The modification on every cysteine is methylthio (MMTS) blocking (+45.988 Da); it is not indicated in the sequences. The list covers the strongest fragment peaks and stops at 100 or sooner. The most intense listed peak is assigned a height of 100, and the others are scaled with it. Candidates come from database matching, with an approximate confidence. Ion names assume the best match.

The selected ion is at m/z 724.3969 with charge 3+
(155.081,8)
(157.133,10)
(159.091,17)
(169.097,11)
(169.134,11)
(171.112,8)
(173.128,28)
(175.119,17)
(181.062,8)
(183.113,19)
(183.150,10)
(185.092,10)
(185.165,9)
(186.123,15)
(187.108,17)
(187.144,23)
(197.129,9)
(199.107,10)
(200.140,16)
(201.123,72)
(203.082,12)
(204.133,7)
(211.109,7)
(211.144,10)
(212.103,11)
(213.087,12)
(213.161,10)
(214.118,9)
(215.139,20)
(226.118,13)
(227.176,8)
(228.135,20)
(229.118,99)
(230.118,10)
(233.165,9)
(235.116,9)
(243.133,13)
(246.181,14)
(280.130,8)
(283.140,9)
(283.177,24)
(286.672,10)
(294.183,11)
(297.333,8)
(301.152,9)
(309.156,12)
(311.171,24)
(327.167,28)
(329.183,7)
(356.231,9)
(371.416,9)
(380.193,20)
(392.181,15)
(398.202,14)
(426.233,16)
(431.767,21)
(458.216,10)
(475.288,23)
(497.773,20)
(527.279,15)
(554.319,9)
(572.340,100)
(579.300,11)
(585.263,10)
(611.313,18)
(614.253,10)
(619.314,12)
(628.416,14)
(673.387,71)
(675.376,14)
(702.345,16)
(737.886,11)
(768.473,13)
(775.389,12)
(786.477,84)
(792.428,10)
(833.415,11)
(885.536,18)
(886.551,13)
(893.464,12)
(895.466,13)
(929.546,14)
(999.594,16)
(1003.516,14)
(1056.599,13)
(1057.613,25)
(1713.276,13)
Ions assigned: 246.18 [y2] | 475.29 [y4] | 572.34 [y5] | 286.67 [y5(2+)] | 673.39 [y6] | 786.48 [y7] | 885.54 [y8] | 999.59 [y9] | 1056.60 [y10] | 229.12 [b2] | 392.18 [b3] | 702.35 [b7] | 356.23 [y3-H2O] | 211.11 [b2-H2O] | 585.26 [b6-H2O] | 201.12 [a2] | 212.10 [internal PGG] | 214.12 [internal GGV] | 283.14 [internal SVN-H2O] | 301.15 [internal SVN] | 309.16 [internal PTQ-H2O] | 311.17 [internal PGGV] | 327.17 [internal PTQ] | 329.18 [internal TQV] | 398.20 [internal PGGVS] | 426.23 [internal PTQV]
Sequence: VEYPGGVSVNLGNVLTPTQVK, almost certain, 99%
Modifications: none; Calculated mass: 2170.1634 Da; Mass error: +2.5 ppm; Matched intensity: 47%; Backbone bonds with an ion: 11 of 20; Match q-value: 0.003; Measured neutral mass: 2170.169 Da; Termini: one end was not made by the enzyme; Order taken from the database: V1-E2, P4-V7, S8-L11, T18-Q19, V20-K21

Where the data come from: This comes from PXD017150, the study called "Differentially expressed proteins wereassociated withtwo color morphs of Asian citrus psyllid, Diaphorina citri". The analysed material came from Diaphorina citri. The digest was prepared with trypsin. Acquisition instrument: Q Exactive.